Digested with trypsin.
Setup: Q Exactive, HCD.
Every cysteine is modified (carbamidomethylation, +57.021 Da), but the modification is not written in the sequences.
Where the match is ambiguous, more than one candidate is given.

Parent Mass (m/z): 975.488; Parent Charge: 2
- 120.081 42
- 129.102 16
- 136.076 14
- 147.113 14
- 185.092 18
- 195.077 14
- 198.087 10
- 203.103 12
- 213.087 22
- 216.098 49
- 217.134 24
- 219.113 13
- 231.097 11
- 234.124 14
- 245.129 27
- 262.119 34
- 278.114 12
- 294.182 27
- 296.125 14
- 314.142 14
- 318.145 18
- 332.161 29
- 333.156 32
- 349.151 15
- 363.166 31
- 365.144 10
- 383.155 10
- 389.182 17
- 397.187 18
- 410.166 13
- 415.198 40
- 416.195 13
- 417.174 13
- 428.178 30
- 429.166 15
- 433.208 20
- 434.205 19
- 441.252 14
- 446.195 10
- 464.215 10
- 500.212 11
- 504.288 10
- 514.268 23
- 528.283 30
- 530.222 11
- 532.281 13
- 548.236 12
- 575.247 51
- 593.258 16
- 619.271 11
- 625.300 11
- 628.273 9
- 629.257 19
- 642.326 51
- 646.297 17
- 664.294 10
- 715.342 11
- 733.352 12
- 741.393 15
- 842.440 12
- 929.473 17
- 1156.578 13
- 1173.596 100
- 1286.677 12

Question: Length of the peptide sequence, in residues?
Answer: 17 residues in total.

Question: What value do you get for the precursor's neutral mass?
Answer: Taking the proton mass 1.00728 off the m/z and then multiplying by 2 gives 1948.961 Da.

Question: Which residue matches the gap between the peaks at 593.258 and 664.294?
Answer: gap=71.036; residue=alanine (A); residue mass=71.037

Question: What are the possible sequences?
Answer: ETTNFAIPFSTVNSFFK, very strong, 99%

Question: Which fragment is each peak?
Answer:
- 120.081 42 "imm F"
- 129.102 16 "y1-H2O"
- 136.076 14 "unassigned"
- 147.113 14 "y1"
- 185.092 18 "unassigned"
- 195.077 14 "unassigned"
- 198.087 10 "int TN-H2O"
- 203.103 12 "a2"
- 213.087 22 "b2-H2O"
- 216.098 49 "int TN"
- 217.134 24 "int PF-CO"
- 219.113 13 "int FA"
- 231.097 11 "b2"
- 234.124 14 "int NF-CO"
- 245.129 27 "int PF"
- 262.119 34 "int NF"
- 278.114 12 "unassigned"
- 294.182 27 "y2"
- 296.125 14 "unassigned"
- 314.142 14 "unassigned"
- 318.145 18 "unassigned"
- 332.161 29 "int PFS"
- 333.156 32 "int NFA"
- 349.151 15 "int NSF"
- 363.166 31 "int TNF"
- 365.144 10 "unassigned"
- 383.155 10 "unassigned"
- 389.182 17 "unassigned"
- 397.187 18 "unassigned"
- 410.166 13 "unassigned"
- 415.198 40 "unassigned"
- 416.195 13 "unassigned"
- 417.174 13 "unassigned"
- 428.178 30 "b4-H2O"
- 429.166 15 "b4-NH3"
- 433.208 20 "int PFST"
- 434.205 19 "int TNFA"
- 441.252 14 "y3"
- 446.195 10 "unassigned"
- 464.215 10 "int TTNF"
- 500.212 11 "unassigned"
- 504.288 10 "unassigned"
- 514.268 23 "unassigned"
- 528.283 30 "y4"
- 530.222 11 "unassigned"
- 532.281 13 "int PFSTV"
- 548.236 12 "unassigned"
- 575.247 51 "b5-H2O"
- 593.258 16 "b5"
- 619.271 11 "unassigned"
- 625.300 11 "y5-NH3"
- 628.273 9 "unassigned"
- 629.257 19 "unassigned"
- 642.326 51 "y5"
- 646.297 17 "unassigned"
- 664.294 10 "b6"
- 715.342 11 "unassigned"
- 733.352 12 "unassigned"
- 741.393 15 "y6"
- 842.440 12 "y7"
- 929.473 17 "y8"
- 1156.578 13 "y10-NH3"
- 1173.596 100 "y10"
- 1286.677 12 "y11"

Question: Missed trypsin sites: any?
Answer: No missed sites.

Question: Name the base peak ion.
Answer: That peak, m/z 1173.596, is y10: the last 10 residues (PFSTVNSFFK), charge 1+.